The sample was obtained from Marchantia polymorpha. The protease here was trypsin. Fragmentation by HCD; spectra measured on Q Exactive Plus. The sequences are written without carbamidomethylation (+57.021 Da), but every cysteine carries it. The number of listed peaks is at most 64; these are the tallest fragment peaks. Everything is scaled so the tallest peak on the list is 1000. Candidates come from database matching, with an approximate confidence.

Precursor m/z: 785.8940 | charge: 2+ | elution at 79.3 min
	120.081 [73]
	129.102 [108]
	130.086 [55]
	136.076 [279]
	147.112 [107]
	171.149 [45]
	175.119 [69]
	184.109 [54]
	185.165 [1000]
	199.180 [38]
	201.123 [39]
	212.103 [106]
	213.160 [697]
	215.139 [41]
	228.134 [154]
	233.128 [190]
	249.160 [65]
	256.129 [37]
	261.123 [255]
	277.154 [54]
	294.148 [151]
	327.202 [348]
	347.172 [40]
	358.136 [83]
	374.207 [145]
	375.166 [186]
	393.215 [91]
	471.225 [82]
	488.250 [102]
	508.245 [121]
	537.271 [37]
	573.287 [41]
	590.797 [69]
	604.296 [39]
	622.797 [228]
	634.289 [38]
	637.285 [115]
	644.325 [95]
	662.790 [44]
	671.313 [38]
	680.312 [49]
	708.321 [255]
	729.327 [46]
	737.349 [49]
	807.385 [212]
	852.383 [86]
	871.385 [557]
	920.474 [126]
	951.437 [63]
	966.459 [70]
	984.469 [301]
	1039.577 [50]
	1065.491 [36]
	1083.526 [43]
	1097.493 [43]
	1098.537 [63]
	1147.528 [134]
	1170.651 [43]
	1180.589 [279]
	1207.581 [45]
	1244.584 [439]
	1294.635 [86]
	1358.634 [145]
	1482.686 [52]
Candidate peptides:
1. VINPYLYAEDVM(ox)K 0.99
Mods: oxidation on M12; Calculated mass: 1569.7749 Da; Bond coverage: 11 of 12; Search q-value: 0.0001; Source protein: Beta-glucuronidase C-terminal domain-containing protein (AXG93_154s2040, A0A176VIG2); Position in protein: 212-224; Precursor neutral mass: 1569.773 Da
Peak identities:
  129.10 y1-H2O
  130.09 y1-NH3
  136.08 imm(Y)
  147.11 y1
  184.11 internal NP-CO
  185.17 a2
  212.10 internal NP
  213.16 b2
  228.13 internal IN
  233.13 internal PY-CO
  249.16 internal YL-CO
  261.12 internal PY
  277.15 internal YL
  294.15 y2
  327.20 b3
  374.21 internal PYL
  375.17 internal NPY
  393.22 y3
  488.25 internal INPY
  508.25 y4
  537.27 internal PYLY
  573.29 y5-CH4SO
  590.80 y10-CH4SO 2+
  622.80 y10 2+
  637.29 y5
  644.33 y6-CH4SO
  708.32 y6
  737.35 internal PYLYAE
  807.39 y7-CH4SO
  871.39 y7
  920.47 y8-CH4SO
  966.46 y8-H2O
  984.47 y8
  1147.53 y9
  1180.59 y10-CH4SO
  1244.58 y10
  1294.64 y11-CH4SO
  1358.63 y11